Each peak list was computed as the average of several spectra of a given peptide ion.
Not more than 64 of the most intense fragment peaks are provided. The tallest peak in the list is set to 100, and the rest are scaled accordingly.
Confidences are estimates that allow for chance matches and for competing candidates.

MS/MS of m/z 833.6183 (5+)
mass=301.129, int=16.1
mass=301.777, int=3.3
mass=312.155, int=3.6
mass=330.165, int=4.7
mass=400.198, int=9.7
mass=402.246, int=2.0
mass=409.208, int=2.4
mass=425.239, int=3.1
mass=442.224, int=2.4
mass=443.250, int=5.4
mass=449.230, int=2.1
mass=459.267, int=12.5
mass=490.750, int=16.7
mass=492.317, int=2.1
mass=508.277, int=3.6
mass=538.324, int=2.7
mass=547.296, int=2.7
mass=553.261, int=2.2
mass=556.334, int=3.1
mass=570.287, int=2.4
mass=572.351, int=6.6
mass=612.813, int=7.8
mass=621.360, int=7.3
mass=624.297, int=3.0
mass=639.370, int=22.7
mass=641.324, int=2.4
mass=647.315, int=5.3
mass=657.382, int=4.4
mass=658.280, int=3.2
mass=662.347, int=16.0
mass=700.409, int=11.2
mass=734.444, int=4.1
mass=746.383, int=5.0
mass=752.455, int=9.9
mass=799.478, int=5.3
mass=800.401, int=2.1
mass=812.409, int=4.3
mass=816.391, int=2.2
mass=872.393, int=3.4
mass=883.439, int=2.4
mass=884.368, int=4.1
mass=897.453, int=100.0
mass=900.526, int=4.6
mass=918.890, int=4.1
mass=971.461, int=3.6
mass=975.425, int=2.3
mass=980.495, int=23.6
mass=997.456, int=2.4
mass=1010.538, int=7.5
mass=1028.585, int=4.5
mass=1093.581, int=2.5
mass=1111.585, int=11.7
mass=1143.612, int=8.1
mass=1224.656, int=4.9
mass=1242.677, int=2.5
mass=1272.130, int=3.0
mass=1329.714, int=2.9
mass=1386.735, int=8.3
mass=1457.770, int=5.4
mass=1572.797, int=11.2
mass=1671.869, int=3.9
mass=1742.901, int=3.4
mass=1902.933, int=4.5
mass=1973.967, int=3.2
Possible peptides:
- GEVVNAAC[Carbamidomethyl]AVDAGSVDQTVQLGQVRTASLKQTGATSSAVGFN [60%]
- other [40%]
Annotated peaks: b6-17 (553.261), b6 (570.287), b7-17 (624.297), b7 (641.324), b9 (872.393), b10 (971.461)

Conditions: The sample was obtained from Escherichia coli. Dissociation method: HCD.